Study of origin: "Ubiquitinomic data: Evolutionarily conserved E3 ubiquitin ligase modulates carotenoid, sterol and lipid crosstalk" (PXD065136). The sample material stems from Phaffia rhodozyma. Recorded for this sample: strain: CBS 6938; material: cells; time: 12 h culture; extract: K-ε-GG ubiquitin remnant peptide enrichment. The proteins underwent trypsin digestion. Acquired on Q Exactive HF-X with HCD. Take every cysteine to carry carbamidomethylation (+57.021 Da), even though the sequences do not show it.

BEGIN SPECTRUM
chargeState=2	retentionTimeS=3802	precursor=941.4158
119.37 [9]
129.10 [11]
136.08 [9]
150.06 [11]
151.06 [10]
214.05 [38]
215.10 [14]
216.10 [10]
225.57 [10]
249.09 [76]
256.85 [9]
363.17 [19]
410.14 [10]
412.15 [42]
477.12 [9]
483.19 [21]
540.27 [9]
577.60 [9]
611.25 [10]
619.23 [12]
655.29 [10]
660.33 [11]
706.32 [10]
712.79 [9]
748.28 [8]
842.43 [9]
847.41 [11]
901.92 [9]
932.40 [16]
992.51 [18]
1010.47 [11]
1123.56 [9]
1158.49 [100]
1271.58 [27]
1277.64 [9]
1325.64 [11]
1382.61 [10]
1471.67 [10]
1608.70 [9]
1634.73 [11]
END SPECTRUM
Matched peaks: {"y4": 540.27, "y5": 655.29, "y7": 932.40, "y9": 1158.49, "y10": 1271.58, "b2": 249.09, "b3": 412.15, "b4": 483.19, "b5": 611.25, "y1-H2O": 129.10, "y11-NH3": 1382.61, "b6-CH4SO": 660.33, "b6-H2O": 706.32, "internal-YAQ": 363.17, "internal-PENYD": 619.23, "internal-PENYDE": 748.28, "imm. Y": 136.08}
Assignment: TM(+15.99)YAQLPENYDETYK [near certain]
Mods: oxidation on M2
Calculated monoisotopic mass: 1880.8138 Da
Matched intensity: 60%
Cleavages seen: 8 of 14
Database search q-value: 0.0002
Species: Phaffia rhodozyma
Measured neutral mass: 1880.817 Da
Residues whose order the peaks leave open: T1-M2, P7-E8, N9-Y10, E12-K15